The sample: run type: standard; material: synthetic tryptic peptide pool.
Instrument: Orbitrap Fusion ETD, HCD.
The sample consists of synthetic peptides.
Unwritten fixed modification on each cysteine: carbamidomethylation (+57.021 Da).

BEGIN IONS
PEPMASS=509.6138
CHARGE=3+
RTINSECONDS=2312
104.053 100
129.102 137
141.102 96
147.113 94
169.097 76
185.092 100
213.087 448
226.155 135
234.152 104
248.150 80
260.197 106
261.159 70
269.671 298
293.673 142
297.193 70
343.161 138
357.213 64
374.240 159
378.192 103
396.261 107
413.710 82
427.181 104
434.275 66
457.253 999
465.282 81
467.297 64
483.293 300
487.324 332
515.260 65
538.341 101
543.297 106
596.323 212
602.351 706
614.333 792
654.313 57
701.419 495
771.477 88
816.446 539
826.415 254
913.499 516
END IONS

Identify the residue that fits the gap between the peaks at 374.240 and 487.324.
The difference is 113.084, which corresponds to leucine or isoleucine (L/I), residue mass 113.084.

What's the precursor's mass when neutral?
By the relation M = (m/z − 1.00728) × 3, M is 1525.820 Da.

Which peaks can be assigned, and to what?
147.113 y1, 260.197 y2, 374.240 y3, 487.324 y4, 602.351 y5, 701.419 y6, 816.446 y7, 913.499 y8, 457.253 y8++, 169.097 b2, 297.193 b3, 396.261 b4, 483.293 b5, 614.333 b6, 826.415 b8, 413.710 b8++, 129.102 y1-H2O, 357.213 y3-NH3, 465.282 b5-H2O, 596.323 b6-H2O, 141.102 a2, 185.092 int. PD-CO, 213.087 int. PD, 226.155 int. PK, 343.161 int. DLN, 427.181 int. PDVD, 543.297 int. PKVSM, 654.313 int. PDVDLN, 104.053 immonium M

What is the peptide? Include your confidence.
APKVSMPDVDLNLK (near certain, 99%)

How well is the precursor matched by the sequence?
Calculation gives m/z 509.6131, hence an error of +1.4 ppm.